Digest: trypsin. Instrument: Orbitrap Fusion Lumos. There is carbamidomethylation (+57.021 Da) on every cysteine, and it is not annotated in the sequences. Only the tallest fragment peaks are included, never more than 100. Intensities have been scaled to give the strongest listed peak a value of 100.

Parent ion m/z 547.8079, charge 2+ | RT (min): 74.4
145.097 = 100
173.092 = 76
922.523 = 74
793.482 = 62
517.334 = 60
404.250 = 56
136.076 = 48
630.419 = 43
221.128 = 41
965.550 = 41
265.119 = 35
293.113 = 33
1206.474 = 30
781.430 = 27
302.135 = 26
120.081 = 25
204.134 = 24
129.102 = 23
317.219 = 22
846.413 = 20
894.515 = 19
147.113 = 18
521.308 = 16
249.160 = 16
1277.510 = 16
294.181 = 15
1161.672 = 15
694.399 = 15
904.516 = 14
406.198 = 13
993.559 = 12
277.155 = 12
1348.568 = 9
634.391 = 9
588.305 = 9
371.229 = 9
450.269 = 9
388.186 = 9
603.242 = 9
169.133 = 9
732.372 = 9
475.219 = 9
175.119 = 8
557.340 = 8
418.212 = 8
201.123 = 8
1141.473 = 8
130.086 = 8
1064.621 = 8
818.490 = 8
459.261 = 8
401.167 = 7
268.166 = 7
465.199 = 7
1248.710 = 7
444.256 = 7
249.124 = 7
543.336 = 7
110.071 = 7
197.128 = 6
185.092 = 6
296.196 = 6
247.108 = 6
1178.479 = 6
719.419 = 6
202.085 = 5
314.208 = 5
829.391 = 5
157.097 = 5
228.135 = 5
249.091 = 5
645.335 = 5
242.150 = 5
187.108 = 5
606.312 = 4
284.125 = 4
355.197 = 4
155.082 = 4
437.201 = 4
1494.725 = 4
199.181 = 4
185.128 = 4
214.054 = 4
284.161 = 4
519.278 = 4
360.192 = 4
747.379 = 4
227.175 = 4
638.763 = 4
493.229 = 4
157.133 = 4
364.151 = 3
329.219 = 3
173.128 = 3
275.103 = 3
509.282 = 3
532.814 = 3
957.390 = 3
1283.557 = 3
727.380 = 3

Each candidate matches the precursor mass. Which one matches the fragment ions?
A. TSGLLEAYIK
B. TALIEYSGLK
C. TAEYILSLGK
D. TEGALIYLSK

The answer is C. Matched b and y ions by option: 2 for A, 7 for B, 12 for C and 3 for D.

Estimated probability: 99%
Fragment assignments:
m/z 147.113: y1
m/z 204.134: y2
m/z 317.219: y3
m/z 404.250: y4
m/z 517.334: y5
m/z 630.419: y6
m/z 793.482: y7
m/z 922.523: y8
m/z 993.559: y9
m/z 173.092: b2
m/z 302.135: b3
m/z 465.199: b4
m/z 129.102: y1-H2O
m/z 130.086: y1-NH3
m/z 187.108: y2-NH3
m/z 904.516: y8-H2O
m/z 155.082: b2-H2O
m/z 284.125: b3-H2O
m/z 145.097: a2
m/z 437.201: a4
m/z 173.128: int. LS-CO
m/z 199.181: int. IL-CO
m/z 201.123: int. LS
m/z 227.175: int. IL
m/z 249.160: int. YI-CO
m/z 265.119: int. EY-CO
m/z 275.103: int. EY-H2O
m/z 277.155: int. YI
m/z 293.113: int. EY
m/z 296.196: int. ILS-H2O
m/z 314.208: int. ILS
m/z 364.151: int. AEY
m/z 371.229: int. LSLG
m/z 388.186: int. EYI-H2O
m/z 406.198: int. EYI
m/z 519.278: int. EYIL
m/z 136.076: Y immonium